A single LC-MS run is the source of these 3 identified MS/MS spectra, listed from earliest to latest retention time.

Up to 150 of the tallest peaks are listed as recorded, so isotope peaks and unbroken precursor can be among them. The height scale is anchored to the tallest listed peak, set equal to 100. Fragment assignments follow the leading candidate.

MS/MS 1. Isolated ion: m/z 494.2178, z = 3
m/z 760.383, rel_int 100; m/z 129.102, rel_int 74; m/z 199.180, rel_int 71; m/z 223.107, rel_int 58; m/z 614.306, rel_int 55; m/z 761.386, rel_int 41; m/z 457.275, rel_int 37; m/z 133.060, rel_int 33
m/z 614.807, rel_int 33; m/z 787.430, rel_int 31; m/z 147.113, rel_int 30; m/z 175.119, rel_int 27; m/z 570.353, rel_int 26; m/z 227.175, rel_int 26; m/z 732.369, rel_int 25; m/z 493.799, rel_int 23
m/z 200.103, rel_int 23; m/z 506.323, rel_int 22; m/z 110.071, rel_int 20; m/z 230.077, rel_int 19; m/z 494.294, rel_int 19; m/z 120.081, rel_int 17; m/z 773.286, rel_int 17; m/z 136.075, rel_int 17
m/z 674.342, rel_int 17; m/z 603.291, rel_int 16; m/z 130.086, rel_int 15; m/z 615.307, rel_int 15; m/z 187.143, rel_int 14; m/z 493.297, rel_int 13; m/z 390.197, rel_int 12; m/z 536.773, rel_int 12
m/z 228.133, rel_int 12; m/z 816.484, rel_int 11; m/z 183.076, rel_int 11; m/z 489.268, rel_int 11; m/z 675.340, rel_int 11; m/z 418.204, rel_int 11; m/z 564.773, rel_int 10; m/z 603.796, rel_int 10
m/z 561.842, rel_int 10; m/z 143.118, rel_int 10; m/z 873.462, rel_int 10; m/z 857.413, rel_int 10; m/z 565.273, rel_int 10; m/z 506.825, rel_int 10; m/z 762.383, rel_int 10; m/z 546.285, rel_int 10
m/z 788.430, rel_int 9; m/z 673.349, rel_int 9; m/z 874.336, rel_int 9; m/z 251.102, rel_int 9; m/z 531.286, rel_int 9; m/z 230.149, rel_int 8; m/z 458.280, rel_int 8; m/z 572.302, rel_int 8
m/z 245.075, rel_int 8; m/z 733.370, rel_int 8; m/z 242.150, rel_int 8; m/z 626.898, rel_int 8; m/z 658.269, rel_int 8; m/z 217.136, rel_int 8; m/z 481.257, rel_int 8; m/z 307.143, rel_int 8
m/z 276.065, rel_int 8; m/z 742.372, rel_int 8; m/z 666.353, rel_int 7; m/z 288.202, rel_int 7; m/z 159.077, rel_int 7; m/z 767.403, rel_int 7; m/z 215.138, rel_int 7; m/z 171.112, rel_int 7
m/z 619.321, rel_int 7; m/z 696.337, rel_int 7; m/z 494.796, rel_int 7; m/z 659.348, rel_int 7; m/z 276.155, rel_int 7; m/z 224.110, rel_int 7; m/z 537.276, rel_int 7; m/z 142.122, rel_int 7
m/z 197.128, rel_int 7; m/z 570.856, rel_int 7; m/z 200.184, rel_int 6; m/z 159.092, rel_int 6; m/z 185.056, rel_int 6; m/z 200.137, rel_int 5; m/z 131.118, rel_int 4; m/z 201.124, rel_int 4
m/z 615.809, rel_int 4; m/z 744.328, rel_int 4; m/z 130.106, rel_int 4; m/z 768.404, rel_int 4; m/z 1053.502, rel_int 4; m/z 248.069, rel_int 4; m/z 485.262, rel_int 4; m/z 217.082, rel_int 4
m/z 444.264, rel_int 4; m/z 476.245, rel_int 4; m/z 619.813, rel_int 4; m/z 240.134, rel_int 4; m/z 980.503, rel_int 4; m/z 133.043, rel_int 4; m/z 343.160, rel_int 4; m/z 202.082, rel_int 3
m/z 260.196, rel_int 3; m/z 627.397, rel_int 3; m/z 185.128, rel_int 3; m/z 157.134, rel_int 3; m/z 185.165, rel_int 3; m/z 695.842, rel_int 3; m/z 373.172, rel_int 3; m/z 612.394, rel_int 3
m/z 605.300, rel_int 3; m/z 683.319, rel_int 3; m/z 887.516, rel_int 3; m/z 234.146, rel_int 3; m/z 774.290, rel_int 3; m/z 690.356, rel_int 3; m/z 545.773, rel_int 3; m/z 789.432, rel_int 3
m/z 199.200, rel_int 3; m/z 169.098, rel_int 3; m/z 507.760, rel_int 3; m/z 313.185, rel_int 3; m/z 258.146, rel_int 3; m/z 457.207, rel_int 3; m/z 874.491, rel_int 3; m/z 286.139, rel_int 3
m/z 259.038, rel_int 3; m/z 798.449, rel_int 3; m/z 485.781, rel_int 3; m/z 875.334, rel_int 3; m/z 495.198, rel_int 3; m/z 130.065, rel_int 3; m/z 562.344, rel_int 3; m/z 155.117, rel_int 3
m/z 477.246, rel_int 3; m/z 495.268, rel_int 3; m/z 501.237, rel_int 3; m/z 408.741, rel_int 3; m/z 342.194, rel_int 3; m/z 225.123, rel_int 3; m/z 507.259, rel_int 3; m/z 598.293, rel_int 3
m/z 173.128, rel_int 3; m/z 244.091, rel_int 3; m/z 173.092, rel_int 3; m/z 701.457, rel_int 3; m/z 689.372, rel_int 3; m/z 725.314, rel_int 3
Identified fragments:
y1 +K 147.113
y2 +E 276.155
y3 +N 390.197
y4 +V 489.268
y6 +GW 732.369
y8(2+) +TK 481.257
y9(2+) +E 545.773
y10(2+) +D 603.291
y11(2+) +C[+57.0215] 683.319
b2 +DC[+57.0215] 276.065
y1-H2O 129.102
y1-NH3 130.086
y2-H2O 258.146
y3-NH3 373.172
y9-H2O(2+) 536.773
a2 248.069
Imm-C(cam) 133.043
Imm-W 159.092
y1-H2O isotope 130.106
y9-H2O(2+) isotope 537.276
y10(2+) isotope 603.796
y6 isotope 733.370
Possible peptides:
1. DC[+57.0215]DETKGWVNEK (confidence 0.90)
Modifications: carbamidomethylation on C2
Bond coverage: 9 of 11

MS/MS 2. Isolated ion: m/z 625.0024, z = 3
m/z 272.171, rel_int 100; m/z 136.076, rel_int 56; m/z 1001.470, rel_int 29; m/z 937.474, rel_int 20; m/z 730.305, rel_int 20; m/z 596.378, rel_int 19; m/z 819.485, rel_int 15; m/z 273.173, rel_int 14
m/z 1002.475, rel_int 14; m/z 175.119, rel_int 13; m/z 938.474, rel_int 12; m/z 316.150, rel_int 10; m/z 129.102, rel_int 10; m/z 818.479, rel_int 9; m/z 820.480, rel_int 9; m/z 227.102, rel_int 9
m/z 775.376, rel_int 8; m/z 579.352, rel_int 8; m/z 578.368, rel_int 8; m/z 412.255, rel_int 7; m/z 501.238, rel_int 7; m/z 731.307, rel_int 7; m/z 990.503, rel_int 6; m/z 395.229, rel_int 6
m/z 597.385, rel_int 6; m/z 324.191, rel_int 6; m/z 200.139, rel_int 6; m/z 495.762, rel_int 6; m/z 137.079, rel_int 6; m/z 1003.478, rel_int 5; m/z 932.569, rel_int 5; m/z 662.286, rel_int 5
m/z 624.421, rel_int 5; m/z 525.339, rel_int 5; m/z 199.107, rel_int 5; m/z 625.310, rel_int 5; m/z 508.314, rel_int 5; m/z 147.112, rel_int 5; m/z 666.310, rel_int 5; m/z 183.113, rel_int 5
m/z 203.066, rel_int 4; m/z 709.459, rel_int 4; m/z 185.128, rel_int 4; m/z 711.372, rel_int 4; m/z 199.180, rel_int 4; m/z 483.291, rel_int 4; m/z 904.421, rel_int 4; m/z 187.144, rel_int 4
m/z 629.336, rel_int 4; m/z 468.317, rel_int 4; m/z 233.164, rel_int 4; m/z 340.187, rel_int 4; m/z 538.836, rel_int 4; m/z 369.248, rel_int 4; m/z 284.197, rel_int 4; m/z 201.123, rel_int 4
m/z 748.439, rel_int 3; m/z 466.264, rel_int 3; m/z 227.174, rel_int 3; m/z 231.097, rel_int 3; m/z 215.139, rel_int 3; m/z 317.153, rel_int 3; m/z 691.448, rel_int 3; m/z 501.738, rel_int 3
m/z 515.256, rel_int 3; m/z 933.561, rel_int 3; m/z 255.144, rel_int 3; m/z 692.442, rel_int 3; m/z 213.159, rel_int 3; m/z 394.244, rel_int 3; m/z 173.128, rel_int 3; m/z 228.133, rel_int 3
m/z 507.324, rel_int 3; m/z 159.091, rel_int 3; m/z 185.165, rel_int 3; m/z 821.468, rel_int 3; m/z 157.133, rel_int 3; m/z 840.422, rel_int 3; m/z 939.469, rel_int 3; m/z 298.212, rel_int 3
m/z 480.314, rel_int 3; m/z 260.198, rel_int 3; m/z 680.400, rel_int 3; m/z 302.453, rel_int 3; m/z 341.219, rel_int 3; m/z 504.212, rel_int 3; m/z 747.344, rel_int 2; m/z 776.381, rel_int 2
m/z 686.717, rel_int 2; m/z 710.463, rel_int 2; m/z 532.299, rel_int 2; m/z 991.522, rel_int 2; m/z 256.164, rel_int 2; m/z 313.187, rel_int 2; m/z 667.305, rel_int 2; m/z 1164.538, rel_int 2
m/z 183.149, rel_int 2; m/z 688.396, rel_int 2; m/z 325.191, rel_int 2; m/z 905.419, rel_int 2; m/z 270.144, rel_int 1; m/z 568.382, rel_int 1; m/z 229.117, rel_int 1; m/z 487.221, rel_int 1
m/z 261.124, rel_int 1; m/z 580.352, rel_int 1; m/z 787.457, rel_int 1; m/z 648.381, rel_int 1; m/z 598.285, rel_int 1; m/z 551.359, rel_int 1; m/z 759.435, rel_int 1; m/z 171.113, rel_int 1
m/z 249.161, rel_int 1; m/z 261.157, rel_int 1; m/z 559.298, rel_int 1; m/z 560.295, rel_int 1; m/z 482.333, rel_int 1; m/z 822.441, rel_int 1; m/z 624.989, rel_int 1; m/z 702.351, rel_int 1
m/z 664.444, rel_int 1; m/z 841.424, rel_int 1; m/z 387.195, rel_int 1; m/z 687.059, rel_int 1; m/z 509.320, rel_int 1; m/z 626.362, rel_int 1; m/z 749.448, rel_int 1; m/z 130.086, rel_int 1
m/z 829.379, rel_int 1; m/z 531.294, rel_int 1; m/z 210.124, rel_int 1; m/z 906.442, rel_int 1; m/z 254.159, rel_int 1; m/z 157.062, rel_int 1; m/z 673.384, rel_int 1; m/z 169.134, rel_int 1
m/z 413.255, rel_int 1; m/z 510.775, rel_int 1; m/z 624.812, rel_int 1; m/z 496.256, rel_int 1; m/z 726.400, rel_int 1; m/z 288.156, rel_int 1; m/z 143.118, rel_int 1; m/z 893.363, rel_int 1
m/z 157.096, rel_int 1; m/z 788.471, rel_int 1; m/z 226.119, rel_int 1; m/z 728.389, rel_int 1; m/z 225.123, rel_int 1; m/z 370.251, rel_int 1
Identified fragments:
y1 +R 175.119
y2 +P 272.171
y3 +D 387.195
y4 +Q 515.256
y5 +M[+15.9949] 662.286
y6 +L 775.376
y7 +E 904.421
y8 +P 1001.470
y8(2+) 501.238
y9 +Y 1164.538
b2 +QV 228.133
b3 +L 341.219
b4 +A 412.255
b5 +I 525.339
b6 +A 596.378
b7 +L 709.459
y2-H2O 254.159
y2-NH3 255.144
y7-CH4SO 840.422
y8-CH4SO 937.474
b2-H2O 210.124
b3-NH3 324.191
b4-H2O 394.244
b4-NH3 395.229
b5-H2O 507.324
b5-NH3 508.314
b6-H2O 578.368
b6-NH3 579.352
b7-H2O 691.448
a2 200.139
a6 568.382
internal-LA-CO 157.133
internal-LA 185.128
internal-VL-CO 185.165
internal-PE-CO 199.107
internal-VL 213.159
internal-PE 227.102
internal-AIA 256.164
internal-YP 261.124
internal-VLA 284.197
internal-LAI 298.212
internal-PEL 340.187
internal-LAIA 369.248
internal-PELM[+15.9949] 487.221
internal-LM[+15.9949]QD 504.212
internal-PELM[+15.9949]QD 730.305
Imm-Y 136.076
Imm-Y isotope 137.079
y2 isotope 273.173
b3-NH3 isotope 325.191
internal-LAIA isotope 370.251
b4 isotope 413.255
y8(2+) isotope 501.738
b5-NH3 isotope 509.320
b6-NH3 isotope 580.352
b6 isotope 597.385
b7 isotope 710.463
internal-PELM[+15.9949]QD isotope 731.307
y6 isotope 776.381
y7-CH4SO isotope 841.424
y7 isotope 905.419
y8-CH4SO isotope 938.474
y8 isotope 1002.475
y8 2nd isotope 1003.478
Possible peptides:
1. QVLAIALYPELM[+15.9949]QDPR (confidence 0.99)
Modifications: oxidation on M12
Bond coverage: 14 of 15

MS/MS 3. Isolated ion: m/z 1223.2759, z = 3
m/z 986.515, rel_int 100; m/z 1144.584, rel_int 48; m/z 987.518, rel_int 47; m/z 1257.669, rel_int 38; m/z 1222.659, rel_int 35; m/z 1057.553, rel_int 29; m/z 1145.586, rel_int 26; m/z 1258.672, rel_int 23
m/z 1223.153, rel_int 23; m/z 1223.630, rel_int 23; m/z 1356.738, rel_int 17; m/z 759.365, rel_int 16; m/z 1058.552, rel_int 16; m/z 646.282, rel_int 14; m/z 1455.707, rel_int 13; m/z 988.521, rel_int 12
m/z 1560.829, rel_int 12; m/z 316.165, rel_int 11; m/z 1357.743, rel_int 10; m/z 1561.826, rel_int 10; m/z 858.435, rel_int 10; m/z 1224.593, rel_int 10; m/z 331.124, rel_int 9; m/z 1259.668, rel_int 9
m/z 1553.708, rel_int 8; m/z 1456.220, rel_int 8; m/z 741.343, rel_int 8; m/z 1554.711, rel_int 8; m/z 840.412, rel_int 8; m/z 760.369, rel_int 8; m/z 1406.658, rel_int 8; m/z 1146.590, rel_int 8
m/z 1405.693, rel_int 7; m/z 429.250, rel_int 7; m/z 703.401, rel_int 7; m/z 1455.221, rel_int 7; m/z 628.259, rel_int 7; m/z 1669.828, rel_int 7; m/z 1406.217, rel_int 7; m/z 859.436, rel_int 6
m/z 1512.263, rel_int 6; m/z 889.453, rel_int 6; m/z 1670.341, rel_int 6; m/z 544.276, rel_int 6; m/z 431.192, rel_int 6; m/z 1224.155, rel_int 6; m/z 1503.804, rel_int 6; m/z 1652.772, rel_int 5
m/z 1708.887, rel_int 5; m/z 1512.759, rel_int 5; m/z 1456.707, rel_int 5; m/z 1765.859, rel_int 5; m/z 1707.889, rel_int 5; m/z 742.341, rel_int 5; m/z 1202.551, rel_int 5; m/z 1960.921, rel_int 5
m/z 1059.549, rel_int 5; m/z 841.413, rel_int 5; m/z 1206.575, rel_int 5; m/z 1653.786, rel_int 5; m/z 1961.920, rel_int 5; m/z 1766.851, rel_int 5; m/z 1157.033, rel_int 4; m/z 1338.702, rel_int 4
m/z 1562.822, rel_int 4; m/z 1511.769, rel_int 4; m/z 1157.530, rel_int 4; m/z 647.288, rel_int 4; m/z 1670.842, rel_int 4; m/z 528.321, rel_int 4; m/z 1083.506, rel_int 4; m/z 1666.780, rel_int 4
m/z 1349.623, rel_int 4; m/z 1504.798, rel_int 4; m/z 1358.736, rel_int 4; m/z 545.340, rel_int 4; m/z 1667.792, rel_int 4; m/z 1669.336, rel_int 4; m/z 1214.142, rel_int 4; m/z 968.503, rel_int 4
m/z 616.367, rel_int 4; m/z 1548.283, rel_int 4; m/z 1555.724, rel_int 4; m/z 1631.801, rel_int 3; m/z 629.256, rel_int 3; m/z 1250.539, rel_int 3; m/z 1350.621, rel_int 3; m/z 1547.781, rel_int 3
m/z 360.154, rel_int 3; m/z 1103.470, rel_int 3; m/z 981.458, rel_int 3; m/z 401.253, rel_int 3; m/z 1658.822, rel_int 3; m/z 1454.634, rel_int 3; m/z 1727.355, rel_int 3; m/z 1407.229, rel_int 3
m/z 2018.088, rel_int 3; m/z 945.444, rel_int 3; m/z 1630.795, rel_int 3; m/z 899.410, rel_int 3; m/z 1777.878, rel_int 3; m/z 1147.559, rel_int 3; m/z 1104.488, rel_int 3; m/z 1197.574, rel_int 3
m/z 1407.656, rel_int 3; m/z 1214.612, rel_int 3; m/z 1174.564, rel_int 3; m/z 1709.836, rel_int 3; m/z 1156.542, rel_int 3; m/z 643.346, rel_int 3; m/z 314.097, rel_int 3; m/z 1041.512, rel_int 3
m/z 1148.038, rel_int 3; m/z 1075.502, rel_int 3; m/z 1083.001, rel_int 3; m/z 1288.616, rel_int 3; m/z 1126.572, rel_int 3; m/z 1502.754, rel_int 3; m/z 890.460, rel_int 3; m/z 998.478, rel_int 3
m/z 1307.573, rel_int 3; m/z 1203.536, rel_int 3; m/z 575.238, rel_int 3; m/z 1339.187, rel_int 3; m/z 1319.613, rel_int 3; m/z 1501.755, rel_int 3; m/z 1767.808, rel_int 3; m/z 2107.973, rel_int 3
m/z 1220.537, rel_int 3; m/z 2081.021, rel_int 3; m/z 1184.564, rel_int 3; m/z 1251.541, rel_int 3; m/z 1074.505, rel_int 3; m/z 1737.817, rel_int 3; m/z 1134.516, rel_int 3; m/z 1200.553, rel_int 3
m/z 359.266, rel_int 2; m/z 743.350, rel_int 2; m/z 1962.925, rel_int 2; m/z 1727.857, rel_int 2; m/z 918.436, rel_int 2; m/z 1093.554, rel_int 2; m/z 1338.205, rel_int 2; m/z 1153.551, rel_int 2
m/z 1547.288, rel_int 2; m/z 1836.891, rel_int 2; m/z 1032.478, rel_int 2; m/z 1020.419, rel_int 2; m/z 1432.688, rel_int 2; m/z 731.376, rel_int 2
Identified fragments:
y3 +LVK 359.266
y6 +AGE 616.367
y7 +S 703.401
y9 +GE 889.453
y10 +P 986.515
y11 +A 1057.553
y12 +S 1144.584
y13 +L 1257.669
y14 +V 1356.738
y15 +F 1503.804
y16 +G 1560.829
y17 +F 1707.889
y26(2+) 1288.616
y28(2+) +SF 1405.693
y29(2+) +V 1455.221
y30(2+) +I 1511.769
y31(2+) +A 1547.288
y33(2+) +PF 1669.336
b3 +SQD 331.124
b5 +PF 575.238
b6 +A 646.282
b7 +I 759.365
b8 +V 858.435
b11 +SFN 1206.575
b19 1960.921
b20 +F 2107.973
b21(2+) +G 1083.001
b22(2+) +F 1156.542
y10-H2O 968.503
y12-H2O 1126.572
y30-H2O(2+) 1502.754
b3-NH3 314.097
b8-H2O 840.412
b10-NH3 1075.502
b22-NH3(2+) 1148.038
b23-NH3(2+) 1197.574
b31-NH3(2+) 1553.708
a7 731.376
internal-PFA 316.165
internal-DPF 360.154
internal-PFAI 429.250
internal-DPFA 431.192
internal-PFAIV 528.321
b6 isotope 647.288
b7 isotope 760.369
b8-H2O isotope 841.413
b8 isotope 859.436
y9 isotope 890.460
y10 isotope 987.518
y10 2nd isotope 988.521
y11 isotope 1058.552
y11 2nd isotope 1059.549
b21(2+) isotope 1083.506
y12 isotope 1145.586
y12 2nd isotope 1146.590
y13 isotope 1258.672
y13 2nd isotope 1259.668
y14 isotope 1357.743
y14 2nd isotope 1358.736
y15 isotope 1504.798
y30(2+) isotope 1512.263
y30(2+) 2nd isotope 1512.759
y31(2+) isotope 1547.781
y31(2+) 2nd isotope 1548.283
y16 isotope 1561.826
y16 2nd isotope 1562.822
y33(2+) isotope 1669.828
y33(2+) 2nd isotope 1670.341
y33(2+) 3rd isotope 1670.842
y17 isotope 1708.887
b19 isotope 1961.920
b19 2nd isotope 1962.925
Possible peptides:
1. SQDPFAIVSFNASHSDSGLFGFVLSAPGESAGELVK (confidence 0.90)
Modifications: none
Bond coverage: 19 of 35

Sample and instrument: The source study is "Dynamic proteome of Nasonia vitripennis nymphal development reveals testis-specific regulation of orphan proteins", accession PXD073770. Sample organism: Nasonia vitripennis. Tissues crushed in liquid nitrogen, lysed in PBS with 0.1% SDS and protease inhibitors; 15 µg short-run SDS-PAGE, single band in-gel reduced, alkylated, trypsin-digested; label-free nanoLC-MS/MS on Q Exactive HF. Protein cleavage by trypsin. Tandem mass spectra were obtained on Q Exactive HF.